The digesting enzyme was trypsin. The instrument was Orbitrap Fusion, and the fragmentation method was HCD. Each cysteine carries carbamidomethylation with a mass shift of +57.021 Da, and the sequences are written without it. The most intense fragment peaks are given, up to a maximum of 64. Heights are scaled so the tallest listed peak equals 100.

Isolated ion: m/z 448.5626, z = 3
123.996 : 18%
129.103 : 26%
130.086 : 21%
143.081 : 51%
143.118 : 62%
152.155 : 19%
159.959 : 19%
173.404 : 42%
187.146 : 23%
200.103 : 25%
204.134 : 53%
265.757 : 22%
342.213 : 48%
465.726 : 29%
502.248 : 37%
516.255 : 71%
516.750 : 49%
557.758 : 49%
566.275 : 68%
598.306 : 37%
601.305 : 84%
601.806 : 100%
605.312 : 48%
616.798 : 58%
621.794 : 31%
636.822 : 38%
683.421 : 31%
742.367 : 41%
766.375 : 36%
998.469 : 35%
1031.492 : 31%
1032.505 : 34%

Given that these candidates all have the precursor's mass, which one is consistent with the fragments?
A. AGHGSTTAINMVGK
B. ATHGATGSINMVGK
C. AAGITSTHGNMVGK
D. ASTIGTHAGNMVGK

Option: C; peptide: AAGITSTHGNMVGK. Looking at matched b and y ions, we get 2 for A, 2 for B, 10 for C and 3 for D.

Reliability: 99%
Assignments: 129.103 (y1-H2O), 130.086 (y1-NH3), 143.081 (b2), 200.103 (b3), 204.134 (y2), 465.726 (y9^2), 516.255 (y10^2), 601.305 (y12^2), 601.806 (y12^2+i), 605.312 (y6), 636.822 (y13^2), 742.367 (y7), 1031.492 (y10)